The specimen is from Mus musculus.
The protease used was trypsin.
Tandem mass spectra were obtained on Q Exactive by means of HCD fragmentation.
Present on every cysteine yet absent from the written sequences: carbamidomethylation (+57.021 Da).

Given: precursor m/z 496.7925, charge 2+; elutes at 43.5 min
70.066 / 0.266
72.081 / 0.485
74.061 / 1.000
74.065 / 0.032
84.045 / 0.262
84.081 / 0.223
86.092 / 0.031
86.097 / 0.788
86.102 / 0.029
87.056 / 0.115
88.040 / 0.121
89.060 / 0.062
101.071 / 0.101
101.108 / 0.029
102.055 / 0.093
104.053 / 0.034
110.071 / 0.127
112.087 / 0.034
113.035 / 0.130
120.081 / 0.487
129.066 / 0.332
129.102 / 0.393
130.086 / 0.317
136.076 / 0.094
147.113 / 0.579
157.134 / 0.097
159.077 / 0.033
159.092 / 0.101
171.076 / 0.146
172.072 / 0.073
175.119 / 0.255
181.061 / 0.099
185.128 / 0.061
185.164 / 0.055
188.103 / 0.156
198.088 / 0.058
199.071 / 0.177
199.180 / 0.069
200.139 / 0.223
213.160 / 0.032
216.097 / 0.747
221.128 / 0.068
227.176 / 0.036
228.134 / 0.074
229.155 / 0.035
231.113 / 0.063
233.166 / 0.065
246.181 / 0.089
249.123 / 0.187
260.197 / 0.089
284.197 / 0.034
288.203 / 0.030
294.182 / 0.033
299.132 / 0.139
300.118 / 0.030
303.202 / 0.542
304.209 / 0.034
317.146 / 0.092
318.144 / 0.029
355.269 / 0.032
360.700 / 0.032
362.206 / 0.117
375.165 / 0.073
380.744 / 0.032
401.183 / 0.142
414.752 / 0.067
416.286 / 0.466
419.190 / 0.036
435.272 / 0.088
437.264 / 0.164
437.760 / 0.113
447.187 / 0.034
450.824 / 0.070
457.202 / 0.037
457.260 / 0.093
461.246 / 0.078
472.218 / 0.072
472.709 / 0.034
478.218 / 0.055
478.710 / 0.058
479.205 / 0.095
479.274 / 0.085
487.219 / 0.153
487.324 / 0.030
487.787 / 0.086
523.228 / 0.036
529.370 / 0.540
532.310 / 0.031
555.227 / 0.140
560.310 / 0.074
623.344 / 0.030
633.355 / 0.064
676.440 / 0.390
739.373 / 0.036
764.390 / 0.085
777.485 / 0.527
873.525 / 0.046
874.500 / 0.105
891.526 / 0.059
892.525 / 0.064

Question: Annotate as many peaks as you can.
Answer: 147.113 y1, 246.181 y2, 303.202 y3, 416.286 y4, 529.370 y5, 676.440 y6, 777.485 y7, 891.526 y8, 216.097 b2, 317.146 b3, 129.102 y1-H2O, 130.086 y1-NH3, 229.155 y2-NH3, 873.525 y8-H2O, 874.500 y8-NH3, 437.264 y8-H2O²⁺, 198.088 b2-H2O, 199.071 b2-NH3, 299.132 b3-H2O, 300.118 b3-NH3, 447.187 b4-NH3, 74.061 a1, 188.103 a2, 487.787 precursor-H2O²⁺, 199.180 internal II-CO, 221.128 internal TF-CO, 227.176 internal II, 231.113 internal TF-H2O, 249.123 internal TF, 284.197 internal IIG, 362.206 internal TFI, 72.081 immonium V, 84.081 immonium K-NH3, 86.097 immonium L/I, 87.056 immonium N, 101.108 immonium K, 120.081 immonium F, 892.525 y8 M+1

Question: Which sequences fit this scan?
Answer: TNTFIIGVK (prob. 99%)

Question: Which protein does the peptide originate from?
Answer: Glutathione hydrolase 7 (Ggt7, Q99JP7), residues 641 to 649.